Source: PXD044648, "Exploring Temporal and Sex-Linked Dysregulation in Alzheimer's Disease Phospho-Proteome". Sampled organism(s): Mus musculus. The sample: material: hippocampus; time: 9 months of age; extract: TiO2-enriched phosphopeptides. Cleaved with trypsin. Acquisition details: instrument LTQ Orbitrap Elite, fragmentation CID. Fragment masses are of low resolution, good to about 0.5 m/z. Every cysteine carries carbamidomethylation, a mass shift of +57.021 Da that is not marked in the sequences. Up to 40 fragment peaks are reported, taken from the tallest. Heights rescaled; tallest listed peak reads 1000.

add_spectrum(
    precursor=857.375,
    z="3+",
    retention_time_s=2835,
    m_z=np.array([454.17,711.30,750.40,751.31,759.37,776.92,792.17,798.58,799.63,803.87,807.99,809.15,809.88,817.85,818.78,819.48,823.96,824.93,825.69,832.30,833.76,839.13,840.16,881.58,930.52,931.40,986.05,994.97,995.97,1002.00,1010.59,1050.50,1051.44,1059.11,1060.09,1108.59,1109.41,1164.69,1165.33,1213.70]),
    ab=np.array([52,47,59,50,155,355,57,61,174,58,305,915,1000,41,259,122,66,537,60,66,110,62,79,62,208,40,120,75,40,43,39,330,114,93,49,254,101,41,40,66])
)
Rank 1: GSPIVQEPEEAS(+79.97)EPKEESS(+79.97)PRK (0.40); or GSPIVQEPEEASEPKEES(+79.97)S(+79.97)PRK (0.40); or GSPIVQEPEEAS(+79.97)EPKEES(+79.97)SPRK (0.10)
Protein: Ankyrin-2 (Ank2, Q8C8R3)
Observed mass: 2569.103 Da
Peak assignments (best match):
y15++ 930.52
y16++ 994.97
y17++ 1059.11
y18++ 1108.59
y20++ 1213.70
b5+ 454.17
b7+ 711.30
y15-H3PO4++ 881.58
y16-H2O++ 986.05
y20-H3PO4++ 1164.69
y20-H3PO4+++ or y19+++ 776.92
prec-H3PO4+++ 824.93